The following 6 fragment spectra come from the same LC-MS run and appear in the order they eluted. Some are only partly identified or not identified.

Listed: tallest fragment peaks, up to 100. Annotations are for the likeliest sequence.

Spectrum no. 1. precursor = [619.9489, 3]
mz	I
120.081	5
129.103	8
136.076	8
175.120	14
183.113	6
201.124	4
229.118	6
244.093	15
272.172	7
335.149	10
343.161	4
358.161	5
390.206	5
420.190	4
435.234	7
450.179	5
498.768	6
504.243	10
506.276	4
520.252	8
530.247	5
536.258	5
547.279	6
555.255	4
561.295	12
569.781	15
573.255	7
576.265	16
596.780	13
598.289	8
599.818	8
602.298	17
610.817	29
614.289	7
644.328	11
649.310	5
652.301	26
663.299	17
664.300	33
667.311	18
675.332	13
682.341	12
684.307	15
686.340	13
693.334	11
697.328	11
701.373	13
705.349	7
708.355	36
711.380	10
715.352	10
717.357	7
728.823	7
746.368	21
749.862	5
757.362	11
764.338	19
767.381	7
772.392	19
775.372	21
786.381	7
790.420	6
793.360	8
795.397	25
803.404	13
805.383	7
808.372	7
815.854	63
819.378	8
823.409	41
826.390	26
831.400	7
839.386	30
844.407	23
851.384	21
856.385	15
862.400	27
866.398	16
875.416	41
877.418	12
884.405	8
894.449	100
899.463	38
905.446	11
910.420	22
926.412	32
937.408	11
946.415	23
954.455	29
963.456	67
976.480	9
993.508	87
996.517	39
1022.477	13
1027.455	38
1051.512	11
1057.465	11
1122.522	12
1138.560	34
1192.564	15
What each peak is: 175.12 -> y1 +R; 335.15 -> y2 +C(cam); 450.18 -> y3 +D; 663.30 -> y5 +NV; 764.34 -> y6 +T; 851.38 -> y7 +S; 573.26 -> b5; 686.34 -> b6 +I; 757.36 -> b7 +A; 844.41 -> b8 +S; 504.24 -> b9^2+ +Y; 598.29 -> b11^2+ +ST; 856.39 -> y15-H2O^2+; 183.11 -> b2-NH3; 555.26 -> b5-H2O; 826.39 -> b8-H2O; 136.08 -> Imm-Y
Peptide: KAEDEIASYSTNVDC(cam)R
Conf.: very likely, 90%
Molecular formula: C75H120N22O31S; Cleavages seen: 10 of 15

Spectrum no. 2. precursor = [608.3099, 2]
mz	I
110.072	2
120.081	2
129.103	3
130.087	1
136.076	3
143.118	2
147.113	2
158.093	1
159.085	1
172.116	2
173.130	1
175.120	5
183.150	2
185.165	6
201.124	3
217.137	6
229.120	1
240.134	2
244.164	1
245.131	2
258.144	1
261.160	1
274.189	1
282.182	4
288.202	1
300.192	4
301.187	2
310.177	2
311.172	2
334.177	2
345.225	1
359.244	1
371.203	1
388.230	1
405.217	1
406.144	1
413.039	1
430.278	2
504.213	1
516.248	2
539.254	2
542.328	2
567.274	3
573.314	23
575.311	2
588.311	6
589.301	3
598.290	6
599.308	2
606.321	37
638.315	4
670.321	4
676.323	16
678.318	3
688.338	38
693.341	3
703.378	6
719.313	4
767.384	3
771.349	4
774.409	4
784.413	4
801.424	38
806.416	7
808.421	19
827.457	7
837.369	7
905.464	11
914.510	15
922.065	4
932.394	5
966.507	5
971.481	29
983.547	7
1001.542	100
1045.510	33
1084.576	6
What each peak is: 147.11 -> y1 +K; 310.18 -> y2 +Y; 567.27 -> y4 +QE; 638.32 -> y5 +A; 808.42 -> y7 +GL; 971.48 -> y8 +Y; 1084.58 -> y9 +L; 245.13 -> b2 +ML; 129.10 -> y1-H2O; 130.09 -> y1-NH3; 217.14 -> a2; 599.31 -> parent-H2O^2+; 136.08 -> Imm-Y
Peptide: MLYGLAQEYK
Conf.: very likely, 90%
Molecular formula: C56H86N12O16S; Cleavages seen: 7 of 9

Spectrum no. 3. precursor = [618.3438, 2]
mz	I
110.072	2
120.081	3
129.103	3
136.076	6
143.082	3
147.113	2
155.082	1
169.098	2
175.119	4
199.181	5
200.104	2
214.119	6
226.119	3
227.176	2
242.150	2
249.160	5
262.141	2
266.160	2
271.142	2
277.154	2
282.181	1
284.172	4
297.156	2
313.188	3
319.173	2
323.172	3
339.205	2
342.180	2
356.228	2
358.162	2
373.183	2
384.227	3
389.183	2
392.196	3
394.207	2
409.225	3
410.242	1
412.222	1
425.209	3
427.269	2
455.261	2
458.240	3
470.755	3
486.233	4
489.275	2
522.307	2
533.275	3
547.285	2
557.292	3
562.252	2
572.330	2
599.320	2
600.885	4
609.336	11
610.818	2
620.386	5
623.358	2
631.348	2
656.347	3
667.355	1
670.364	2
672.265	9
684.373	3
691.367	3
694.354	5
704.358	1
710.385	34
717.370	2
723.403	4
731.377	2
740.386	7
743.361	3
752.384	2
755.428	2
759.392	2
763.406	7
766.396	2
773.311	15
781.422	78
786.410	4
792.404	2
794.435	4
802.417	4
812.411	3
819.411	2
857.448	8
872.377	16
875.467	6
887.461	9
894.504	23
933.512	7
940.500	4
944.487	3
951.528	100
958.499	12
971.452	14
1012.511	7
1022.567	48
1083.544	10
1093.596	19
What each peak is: 175.12 -> y1 +R; 409.23 -> y3 +FS; 522.31 -> y4 +L; 609.34 -> y5 +S; 710.39 -> y6 +T; 781.42 -> y7 +A; 894.50 -> y8 +L; 951.53 -> y9 +G; 1022.57 -> y10 +A; 1093.60 -> y11 +A; 143.08 -> b2 +AA; 214.12 -> b3 +A; 342.18 -> b5 +AG; 455.26 -> b6 +L; 392.20 -> y3-NH3; 763.41 -> y7-H2O; 933.51 -> y9-H2O; 427.27 -> a6; 200.10 -> AAG internal; 242.15 -> AGL internal; 271.14 -> AAAG internal; 313.19 -> AAGL internal; 120.08 -> Imm-F
Peptide: AAAAGLATSLFSR
Conf.: near certain, 99%
Molecular formula: C54H90N16O17; Cleavages seen: 10 of 12

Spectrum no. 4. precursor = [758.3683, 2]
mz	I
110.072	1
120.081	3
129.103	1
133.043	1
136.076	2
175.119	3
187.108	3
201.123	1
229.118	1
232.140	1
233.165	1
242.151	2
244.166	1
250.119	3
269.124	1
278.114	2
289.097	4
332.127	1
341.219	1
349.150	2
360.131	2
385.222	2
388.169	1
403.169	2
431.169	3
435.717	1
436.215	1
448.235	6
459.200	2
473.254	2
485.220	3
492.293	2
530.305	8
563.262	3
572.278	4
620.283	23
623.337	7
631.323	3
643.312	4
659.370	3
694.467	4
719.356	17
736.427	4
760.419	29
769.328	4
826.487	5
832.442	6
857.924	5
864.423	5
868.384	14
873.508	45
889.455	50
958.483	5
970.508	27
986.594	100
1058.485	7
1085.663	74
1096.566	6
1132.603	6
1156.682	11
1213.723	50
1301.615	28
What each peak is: 175.12 -> y1 +R; 232.14 -> y2 +G; 492.29 -> y4 +FL; 623.34 -> y5 +M; 736.43 -> y6 +L; 970.51 -> y8 +SF; 1301.62 -> y11 +DTD; 431.17 -> b4; 187.11 -> a2; 120.08 -> Imm-F
Peptide: DVDTDSFLMFLGR
Conf.: very likely, 90%
Molecular formula: C67H102N16O22S; Cleavages seen: 8 of 12
Likely co-fragmented peptide: NYAEYQVC(cam)LAAVGLVGDLC(cam)R (3+), giving 278.11 -> b2; 349.15 -> b3; 448.24 -> y3; 563.26 -> y4; 620.28 -> y5; 868.38 -> b7; 889.46 -> y8

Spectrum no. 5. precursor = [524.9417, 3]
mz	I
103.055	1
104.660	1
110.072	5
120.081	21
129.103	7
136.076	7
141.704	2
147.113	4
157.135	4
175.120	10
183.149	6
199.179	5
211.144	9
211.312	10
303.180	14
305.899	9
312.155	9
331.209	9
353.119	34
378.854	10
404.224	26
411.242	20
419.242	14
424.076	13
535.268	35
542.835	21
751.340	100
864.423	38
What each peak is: 175.12 -> y1 +R; 303.18 -> y3 +GA; 404.22 -> y4 +T; 535.27 -> y5 +M; 751.34 -> y7 +SE; 864.42 -> y8 +L; 183.15 -> PL-CO internal; 211.14 -> PL internal
Peptide: QAPLDALLSEMTGAR
Conf.: very likely, 90%
Molecular formula: C66H113N19O23S; Cleavages seen: 6 of 14

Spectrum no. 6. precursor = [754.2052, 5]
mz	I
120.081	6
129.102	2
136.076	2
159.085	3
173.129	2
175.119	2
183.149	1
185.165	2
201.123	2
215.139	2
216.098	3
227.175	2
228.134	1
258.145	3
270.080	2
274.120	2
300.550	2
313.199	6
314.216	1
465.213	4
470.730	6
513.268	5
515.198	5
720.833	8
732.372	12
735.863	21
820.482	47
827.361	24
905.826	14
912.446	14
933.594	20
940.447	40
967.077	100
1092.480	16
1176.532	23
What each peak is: 175.12 -> y1 +R; 967.08 -> y17^2+; 313.20 -> b3 +VGR; 827.36 -> b7; 940.45 -> b8 +L; 470.73 -> b8^2+; 720.83 -> b14^2+; 129.10 -> a2; 912.45 -> a8; 173.13 -> LS-CO internal; 201.12 -> LS internal; 215.14 -> LT internal; 216.10 -> SAG internal; 227.18 -> LL internal; 228.13 -> VQ internal; 274.12 -> C(cam)L internal
Peptide: VGRPPC(cam)C(cam)LLSAGDGAGEHPTQALLDLLTVVQLRPR
Conf.: toss-up, 60%

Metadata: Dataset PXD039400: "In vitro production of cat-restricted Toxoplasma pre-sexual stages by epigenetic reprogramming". Species in the dataset: Homo sapiens and Toxoplasma gondii RH. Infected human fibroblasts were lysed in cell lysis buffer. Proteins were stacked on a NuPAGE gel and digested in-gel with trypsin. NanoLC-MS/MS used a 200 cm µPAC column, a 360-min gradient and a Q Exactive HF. Experimental condition: strain: RH AP2XII-1 mAID / AP2XI-2 mAID; material: infected human foreskin fibroblast cells; genotype: AP2XII-1 and AP2XI-2 conditional double knockdown (auxin-inducible degron); treatment: indole-3-acetic acid (AP2 depletion); time: 48 h; medium: DMEM with 10% fetal bovine serum. The sample was digested using trypsin. The experiment used Q Exactive HF as its mass spectrometer.